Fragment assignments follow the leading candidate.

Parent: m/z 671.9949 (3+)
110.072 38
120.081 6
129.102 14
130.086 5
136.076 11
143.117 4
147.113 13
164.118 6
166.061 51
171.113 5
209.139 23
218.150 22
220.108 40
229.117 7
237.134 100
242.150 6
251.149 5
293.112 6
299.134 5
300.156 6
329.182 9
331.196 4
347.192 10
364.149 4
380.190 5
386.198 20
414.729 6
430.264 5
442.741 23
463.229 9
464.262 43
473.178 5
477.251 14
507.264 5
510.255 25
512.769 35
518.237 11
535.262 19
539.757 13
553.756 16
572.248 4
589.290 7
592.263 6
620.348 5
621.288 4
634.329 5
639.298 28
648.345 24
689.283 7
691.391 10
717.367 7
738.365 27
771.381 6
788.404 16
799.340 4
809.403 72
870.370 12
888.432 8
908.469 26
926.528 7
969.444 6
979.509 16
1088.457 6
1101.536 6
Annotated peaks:
- b2, 237.134
- y7, 809.403
- Imm-H, 110.072
- y5, 639.298
- y6, 738.365
- y8, 908.469
- y4, 510.255
- internal PNSVHI, 648.345
- a2, 209.139
- b8^2, 442.741
- y2, 218.150
- b7^2, 386.198
- b5, 535.262
- b10^2, 553.756
- y9, 979.509
- y1-18, 129.102
- y1, 147.113
- b9^2, 518.237
- Imm-Y, 136.076
- y3, 347.192
- y3-18, 329.182
- internal VE, 229.117
- b7, 771.381
- internal EY, 293.112
- internal AVA, 242.150
- internal AVE, 300.156
- internal HIC(+47.98)A, 473.178
- b6, 634.329
- internal PNS, 299.134
- y1-17, 130.086
- internal HI, 251.149
- internal AV, 171.113
- a5, 507.264
- internal YEA, 364.149
- y5-18, 621.288
- internal AV-28, 143.117
Hits:
- VHPNSVHIC(+47.98)AVAVEYEAK	strong, 90%
Calculated monoisotopic mass: 2012.9626 Da | Mass error: +0.1 ppm | Cleavages seen: 14 of 17 | From protein: NADPH--cytochrome P450 reductase (Por, P37040) | Protein positions: 464-481 | Organism: Mus musculus | Measured neutral mass: 2012.963 Da | Order not fixed by the main ion series: V1-H2, P3-S5

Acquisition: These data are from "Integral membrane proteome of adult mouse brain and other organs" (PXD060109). Sample from Mus musculus. Conditions of this sample: genotype: wild type; material: lung; extract: integral membrane fraction (carbonate-extracted); time: adult. Digested with trypsin.